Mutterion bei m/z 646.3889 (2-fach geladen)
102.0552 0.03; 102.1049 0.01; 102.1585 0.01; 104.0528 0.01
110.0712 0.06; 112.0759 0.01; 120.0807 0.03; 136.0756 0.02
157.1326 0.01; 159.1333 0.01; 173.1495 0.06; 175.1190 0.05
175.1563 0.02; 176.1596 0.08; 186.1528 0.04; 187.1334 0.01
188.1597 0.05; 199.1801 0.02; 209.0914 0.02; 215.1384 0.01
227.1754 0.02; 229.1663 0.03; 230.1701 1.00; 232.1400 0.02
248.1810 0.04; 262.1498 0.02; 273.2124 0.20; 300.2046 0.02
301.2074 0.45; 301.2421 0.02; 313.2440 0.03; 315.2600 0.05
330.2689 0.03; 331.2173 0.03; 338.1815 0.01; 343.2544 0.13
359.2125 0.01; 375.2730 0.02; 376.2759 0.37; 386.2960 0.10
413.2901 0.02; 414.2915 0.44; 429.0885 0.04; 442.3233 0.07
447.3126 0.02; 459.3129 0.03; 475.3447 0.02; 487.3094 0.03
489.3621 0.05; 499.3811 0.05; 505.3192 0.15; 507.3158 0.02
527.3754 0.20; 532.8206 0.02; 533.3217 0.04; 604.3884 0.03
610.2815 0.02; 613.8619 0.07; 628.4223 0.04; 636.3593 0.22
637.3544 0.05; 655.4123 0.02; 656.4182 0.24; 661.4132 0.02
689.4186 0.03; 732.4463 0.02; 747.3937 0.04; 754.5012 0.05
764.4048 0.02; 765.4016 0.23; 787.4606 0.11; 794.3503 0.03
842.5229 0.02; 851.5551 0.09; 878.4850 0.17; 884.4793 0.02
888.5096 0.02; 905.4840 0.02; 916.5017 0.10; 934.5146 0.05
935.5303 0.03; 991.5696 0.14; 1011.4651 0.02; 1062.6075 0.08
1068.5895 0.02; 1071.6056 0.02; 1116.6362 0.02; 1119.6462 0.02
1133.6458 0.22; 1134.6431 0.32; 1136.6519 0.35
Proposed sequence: (tmt)-ALIEMEK(tmt)
Estimated probability: 0.99
Mods: a TMT 6/10/11-plex tag on the N-terminus and a TMT 6/10/11-plex tag on K7; Formula: C52[13C]8H104N10[15N]2O16S; Theoretical neutral mass: 1290.7623 Da; Error: +0.7 ppm; Cleavages seen: 6 of 6; Observed mass: 1290.763 Da
Peak labels: {"102.0552": "immonium E", "104.0528": "immonium M", "199.1801": "int LI-CO", "227.1754": "int LI", "230.1701": "intact tag", "273.2124": "a1", "301.2074": "b1", "376.2759": "y1", "386.2960": "a2", "414.2915": "b2", "487.3094": "y2-H2O", "499.3811": "a3", "505.3192": "y2", "527.3754": "b3", "628.4223": "a4", "636.3593": "y3", "656.4182": "b4", "747.3937": "y4-H2O", "765.4016": "y4", "787.4606": "b5", "878.4850": "y5", "888.5096": "a6", "916.5017": "b6", "991.5696": "y6"}

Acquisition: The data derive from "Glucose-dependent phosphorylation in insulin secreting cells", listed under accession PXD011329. The biological material was derived from Rattus norvegicus. Experimental condition: strain: INS-1E; material: cell lysate; medium: Krebs-Ringer bicarbonate HEPES buffer; multiplexed conditions: high glucose 16.7 mM and low glucose 2.5 mM at 5, 30 and 60 min. enzyme=trypsin. Data were collected on LTQ Orbitrap Elite.